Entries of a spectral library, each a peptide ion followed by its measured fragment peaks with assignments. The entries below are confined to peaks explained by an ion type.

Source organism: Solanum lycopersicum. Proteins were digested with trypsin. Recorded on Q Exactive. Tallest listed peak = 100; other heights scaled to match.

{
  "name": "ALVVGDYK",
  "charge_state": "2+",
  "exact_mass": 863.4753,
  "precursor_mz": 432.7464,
  "data": [[129.102,35,"y1-H2O"],[130.086,10,"y1-NH3"],[136.076,58,"immonium Y"],[147.113,27,"y1"],[157.134,100,"a2"],[171.150,18,"internal-VV-CO"],[185.129,55,"b2"],[199.144,10,"internal-VV"],[272.125,14,"internal-VGD"],[284.197,9,"b3"],[292.166,4,"y2-H2O"],[310.176,57,"y2"],[371.192,9,"internal-VVGD"],[407.193,11,"y3-H2O"],[425.203,9,"y3"],[482.225,33,"y4"],[581.293,36,"y5"],[680.362,43,"y6"]]
}
How sure: secure, 99%